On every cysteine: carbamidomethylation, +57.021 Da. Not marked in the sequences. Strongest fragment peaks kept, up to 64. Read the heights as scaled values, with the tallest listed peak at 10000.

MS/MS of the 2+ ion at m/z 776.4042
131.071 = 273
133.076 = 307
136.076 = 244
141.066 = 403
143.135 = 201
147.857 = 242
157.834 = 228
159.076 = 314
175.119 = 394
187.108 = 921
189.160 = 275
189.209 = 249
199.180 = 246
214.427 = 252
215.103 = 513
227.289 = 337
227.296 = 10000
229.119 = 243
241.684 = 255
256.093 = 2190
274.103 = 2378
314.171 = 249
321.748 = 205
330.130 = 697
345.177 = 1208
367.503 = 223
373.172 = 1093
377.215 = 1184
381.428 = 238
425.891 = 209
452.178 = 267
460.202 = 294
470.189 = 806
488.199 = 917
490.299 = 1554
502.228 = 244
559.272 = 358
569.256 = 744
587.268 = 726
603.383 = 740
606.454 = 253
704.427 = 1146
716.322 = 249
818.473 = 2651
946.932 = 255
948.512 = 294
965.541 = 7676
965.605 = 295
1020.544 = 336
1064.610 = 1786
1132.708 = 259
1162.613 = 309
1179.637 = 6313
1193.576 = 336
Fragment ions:
b2-H2O	141.066
b2	159.076
y1	175.119
int DV-CO	187.108
int DV	215.103
b3-H2O	256.093
b3	274.103
int VN(deam)V	314.171
int DVN(deam)	330.130
a4	345.177
b4	373.172
y3	377.215
a5	460.202
b5-H2O	470.189
b5	488.199
y4	490.299
a6	559.272
b6-H2O	569.256
b6	587.268
y5	603.383
y6	704.427
b7-H2O	716.322
y7	818.473
y8-NH3	948.512
y8	965.541
y9	1064.610
y10-NH3	1162.613
y10	1179.637
Likeliest peptide: GTDVN(deam)VFNTILTTR
Confidence: 99%
PTMs: deamidation on N5; Monoisotopic mass: 1550.7940 Da; Error: -0.1 ppm; Matched intensity: 70%; Cleavages seen: 11 of 13; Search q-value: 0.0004; Source protein: Annexin A1 (ANXA1, P04083); Residues: 215-228; Organism: Homo sapiens; Order taken from the database: G1-T2

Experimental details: The sample analysed here came from Homo sapiens. Proteolysis: trypsin. Acquired on Orbitrap Exploris 480 with HCD.